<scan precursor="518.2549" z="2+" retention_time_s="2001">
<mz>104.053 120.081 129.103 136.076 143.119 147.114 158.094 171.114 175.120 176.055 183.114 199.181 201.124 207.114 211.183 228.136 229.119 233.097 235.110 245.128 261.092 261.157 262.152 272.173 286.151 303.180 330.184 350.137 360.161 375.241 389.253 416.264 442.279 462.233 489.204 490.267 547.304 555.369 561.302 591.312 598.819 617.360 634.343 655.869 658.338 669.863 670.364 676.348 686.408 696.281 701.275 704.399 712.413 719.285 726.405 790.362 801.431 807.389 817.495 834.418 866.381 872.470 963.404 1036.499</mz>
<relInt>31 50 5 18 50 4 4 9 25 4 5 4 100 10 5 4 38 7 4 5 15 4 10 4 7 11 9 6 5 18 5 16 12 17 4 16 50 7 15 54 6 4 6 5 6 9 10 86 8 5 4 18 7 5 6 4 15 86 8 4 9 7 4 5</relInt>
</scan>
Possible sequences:
  DLMEMIQR	99%
PTMs: none
Calculated mass: 1034.4889 Da
Precursor error: +6.1 ppm
Share of listed intensity explained: 50%
Cleavages seen: 6 of 7
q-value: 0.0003
Protein: ABC transporter ATP-binding protein (C3Y92_19650, A0A4V0YRC6)
Protein positions: 189-196
Neutral mass: 1034.495 Da
Order not shown by the fragments: D1-L2
Fragment ions: {"175.120": "y1", "303.180": "y2", "416.264": "y3", "547.304": "y4", "676.348": "y5", "807.389": "y6", "229.119": "b2", "360.161": "b3", "489.204": "b4", "158.094": "y1-NH3", "286.151": "y2-NH3", "658.338": "y5-H2O", "790.362": "y6-NH3", "201.124": "a2", "233.097": "int. ME-CO", "261.092": "int. ME", "104.053": "imm M"}

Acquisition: Conditions of this sample: material: cells; genotype: wild type; treatment: electron donor: methanol; dose: 20 mM; medium: sulfate basal medium with cobalt and vitamin B12; time: mid-exponential phase. Protein cleavage by trypsin. MS instrument: Orbitrap Exploris 480 | fragmentation: HCD.